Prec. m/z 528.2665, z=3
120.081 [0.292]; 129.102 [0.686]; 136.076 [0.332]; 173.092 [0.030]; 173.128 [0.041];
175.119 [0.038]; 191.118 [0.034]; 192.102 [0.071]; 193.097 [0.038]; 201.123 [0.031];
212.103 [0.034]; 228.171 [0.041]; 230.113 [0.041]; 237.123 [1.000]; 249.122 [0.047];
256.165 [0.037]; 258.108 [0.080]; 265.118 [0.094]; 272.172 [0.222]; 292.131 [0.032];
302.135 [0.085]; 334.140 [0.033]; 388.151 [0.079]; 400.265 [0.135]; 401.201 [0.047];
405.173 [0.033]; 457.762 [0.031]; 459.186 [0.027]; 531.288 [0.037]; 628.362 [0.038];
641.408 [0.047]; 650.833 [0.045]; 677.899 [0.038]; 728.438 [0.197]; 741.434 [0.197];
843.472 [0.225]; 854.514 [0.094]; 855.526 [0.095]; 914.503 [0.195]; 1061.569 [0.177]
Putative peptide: TYQEFADSLQKPR, 99%
Formula: C70H107N19O23; Theoretical neutral mass: 1581.7787 Da; Intensity explained: 66%; Cleavages seen: 9 of 12; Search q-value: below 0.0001; Residues whose order the peaks leave open: T1-Y2, Q3-E4, L9-Q10
Ions assigned: {"y1": 175.119, "y2": 272.172, "y3": 400.265, "y5": 641.408, "y6": 728.438, "y7": 843.472, "y8": 914.503, "y8++": 457.762, "y9": 1061.569, "y9++": 531.288, "b2": 265.118, "y11-H2O++": 650.833, "a2": 237.123, "internal SL-CO": 173.128, "internal SL": 201.123, "internal QE-CO": 230.113, "internal QE": 258.108, "internal YQ": 292.131, "internal FAD": 334.140, "internal QEF": 405.173, "imm. F": 120.081, "imm. Y": 136.076}

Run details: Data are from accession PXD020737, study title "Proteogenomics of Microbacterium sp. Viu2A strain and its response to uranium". The sample under study is from Microbacterium sp. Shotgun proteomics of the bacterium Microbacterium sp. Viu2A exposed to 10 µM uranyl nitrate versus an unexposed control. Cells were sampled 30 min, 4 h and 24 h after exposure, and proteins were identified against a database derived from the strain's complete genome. Sample details: strain: Viu2A. The proteins underwent trypsin digestion. Tandem mass spectra were obtained on Q Exactive HF.